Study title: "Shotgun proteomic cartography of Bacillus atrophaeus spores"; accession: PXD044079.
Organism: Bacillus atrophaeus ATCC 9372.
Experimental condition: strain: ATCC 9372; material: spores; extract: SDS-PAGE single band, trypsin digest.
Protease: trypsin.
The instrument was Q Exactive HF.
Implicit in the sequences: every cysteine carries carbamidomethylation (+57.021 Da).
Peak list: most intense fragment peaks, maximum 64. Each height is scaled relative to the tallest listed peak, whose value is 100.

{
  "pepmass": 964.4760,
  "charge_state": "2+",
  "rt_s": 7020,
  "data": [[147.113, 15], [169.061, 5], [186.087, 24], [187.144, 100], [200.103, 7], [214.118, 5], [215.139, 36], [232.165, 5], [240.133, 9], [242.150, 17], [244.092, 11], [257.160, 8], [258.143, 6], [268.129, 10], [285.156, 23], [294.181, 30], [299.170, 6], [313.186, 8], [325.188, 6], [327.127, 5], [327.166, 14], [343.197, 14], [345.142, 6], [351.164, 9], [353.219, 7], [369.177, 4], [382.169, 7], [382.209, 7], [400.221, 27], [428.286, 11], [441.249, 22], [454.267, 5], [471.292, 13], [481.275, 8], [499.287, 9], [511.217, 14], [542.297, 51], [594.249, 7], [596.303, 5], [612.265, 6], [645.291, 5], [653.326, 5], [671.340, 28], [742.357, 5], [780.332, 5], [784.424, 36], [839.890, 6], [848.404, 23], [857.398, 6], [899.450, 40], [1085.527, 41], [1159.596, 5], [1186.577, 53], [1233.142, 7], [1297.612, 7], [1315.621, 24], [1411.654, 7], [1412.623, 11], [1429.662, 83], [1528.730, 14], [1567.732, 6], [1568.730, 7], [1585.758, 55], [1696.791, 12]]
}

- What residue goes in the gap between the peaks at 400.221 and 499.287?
  gap=99.066; residue=valine (V); residue mass=99.068

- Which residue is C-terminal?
  That is lysine (K).

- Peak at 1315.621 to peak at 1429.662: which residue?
  The spacing comes out at 114.041. That corresponds to asparagine (N), residue mass 114.043.

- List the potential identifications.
  TLQGVNETWDLETFFK 99%

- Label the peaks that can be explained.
  147.113 is y1, 186.087 is internal QG, 187.144 is a2, 214.118 is internal VN, 215.139 is b2, 242.150 is internal LQ, 244.092 is internal NE, 285.156 is internal QGV, 294.181 is y2, 299.170 is internal LQG, 325.188 is b3-H2O, 327.127 is internal NET-H2O, 343.197 is b3, 345.142 is internal NET, 382.209 is b4-H2O, 400.221 is b4, 441.249 is y3, 471.292 is a5, 481.275 is b5-H2O, 499.287 is b5, 542.297 is y4, 596.303 is b6-NH3, 653.326 is y5-H2O, 671.340 is y5, 784.424 is y6, 848.404 is y14-H2O^2, 899.450 is y7, 1085.527 is y8, 1186.577 is y9, 1297.612 is y10-H2O, 1315.621 is y10, 1411.654 is y11-H2O, 1412.623 is y11-NH3, 1429.662 is y11, 1528.730 is y12, 1567.732 is y13-H2O, 1568.730 is y13-NH3, 1585.758 is y13, 1696.791 is y14-NH3

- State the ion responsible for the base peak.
  The ion a2 gives the peak at m/z 187.144; it corresponds to the first 2 residues (TL), charge 1+, minus CO.